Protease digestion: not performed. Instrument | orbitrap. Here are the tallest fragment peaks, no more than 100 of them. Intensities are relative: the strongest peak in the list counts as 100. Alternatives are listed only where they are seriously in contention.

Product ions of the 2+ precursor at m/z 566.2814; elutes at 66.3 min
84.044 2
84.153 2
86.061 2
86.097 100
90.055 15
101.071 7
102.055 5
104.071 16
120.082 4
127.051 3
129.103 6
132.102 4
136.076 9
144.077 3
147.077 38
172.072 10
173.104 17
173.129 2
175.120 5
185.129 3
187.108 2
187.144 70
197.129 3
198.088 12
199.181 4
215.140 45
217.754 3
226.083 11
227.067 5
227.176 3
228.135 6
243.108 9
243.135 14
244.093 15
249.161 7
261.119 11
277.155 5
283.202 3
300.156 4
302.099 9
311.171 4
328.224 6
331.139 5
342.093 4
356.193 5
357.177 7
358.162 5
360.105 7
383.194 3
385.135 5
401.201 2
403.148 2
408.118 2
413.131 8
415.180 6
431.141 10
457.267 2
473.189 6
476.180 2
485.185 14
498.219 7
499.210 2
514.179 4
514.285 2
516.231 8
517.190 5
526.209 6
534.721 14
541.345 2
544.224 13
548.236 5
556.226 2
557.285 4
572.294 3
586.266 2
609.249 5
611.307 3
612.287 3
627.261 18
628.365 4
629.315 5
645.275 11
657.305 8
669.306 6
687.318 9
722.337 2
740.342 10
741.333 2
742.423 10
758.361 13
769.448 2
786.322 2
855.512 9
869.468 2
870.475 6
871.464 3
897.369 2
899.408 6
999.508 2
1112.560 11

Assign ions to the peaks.
- 84.044: imm E-H2O
- 86.097: imm L/I
- 90.055: y1
- 102.055: imm E
- 144.077: internal NG-CO
- 147.077: y2
- 172.072: internal NG
- 185.129: internal AL
- 187.144: a2
- 197.129: b2-H2O
- 199.181: internal LI-CO
- 215.140: b2
- 227.176: internal LI
- 228.135: internal LN
- 243.108: y3-H2O
- 243.135: internal IE
- 244.093: y3-NH3
- 261.119: y3
- 300.156: internal DAL
- 302.099: internal DDA
- 328.224: b3
- 342.093: internal EDD-H2O
- 356.193: y4-H2O
- 357.177: y4-NH3
- 358.162: internal IED
- 360.105: internal EDD
- 415.180: internal DDAL
- 431.141: internal EDDA
- 457.267: b4
- 473.189: internal IEDD
- 572.294: b5
- 669.306: b6-H2O
- 687.318: b6
- 740.342: b7-H2O
- 758.361: b7
- 786.322: y8-H2O
- 899.408: y9-H2O

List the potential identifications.
TLIEDDALNGA
Est. probability: 99%
Not ruled out: none

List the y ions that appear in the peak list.
y1, y2 and y3.